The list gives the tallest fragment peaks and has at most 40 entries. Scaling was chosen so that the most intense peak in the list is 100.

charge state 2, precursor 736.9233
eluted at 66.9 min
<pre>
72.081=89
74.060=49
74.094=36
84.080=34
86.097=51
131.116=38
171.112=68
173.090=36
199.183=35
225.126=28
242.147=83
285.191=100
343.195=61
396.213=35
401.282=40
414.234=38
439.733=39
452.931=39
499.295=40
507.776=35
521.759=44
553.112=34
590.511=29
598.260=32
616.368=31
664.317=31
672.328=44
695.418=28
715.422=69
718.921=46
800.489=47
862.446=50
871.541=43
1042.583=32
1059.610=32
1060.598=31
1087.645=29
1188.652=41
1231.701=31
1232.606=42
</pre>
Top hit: VAATASTAK(carb)LDLLR
Match probability: 0.90
Modified residues: carbamylation on K9
Formula: C63H113N19O21
Monoisotopic mass: 1471.8358 Da
Error: -2.6 ppm
Cleavages seen: 7 of 13
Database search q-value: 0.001
Source protein: Quinone oxidoreductase-like protein (L484_020497, W9S0M4)
Location: 194-207
Order taken from the database: V1-A2, S6-T7, K9-D11, L12-R14
Identified fragments:
401.282	y3 +LLR
800.489	y6 +K(carb)LD
871.541	y7 +A
1059.610	y9 +ST
1231.701	y11 +TA
171.112	b2 +VA
242.147	b3 +A
343.195	b4 +T
414.234	b5 +A
499.295	y4-17
1042.583	y9-17
72.081	imm(V)
74.060	imm(T)
86.097	imm(L/I)

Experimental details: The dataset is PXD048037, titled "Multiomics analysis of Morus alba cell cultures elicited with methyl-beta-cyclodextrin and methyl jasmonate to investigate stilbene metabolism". The sample was sourced from Morus alba. Recorded for this sample: material: suspension culture cells; extract: total protein, phenol extraction, tryptic digest. Proteins were digested with trypsin. Spectra were acquired by CID fragmentation; the instrument was 6550 iFunnel Q-TOF LC/MS.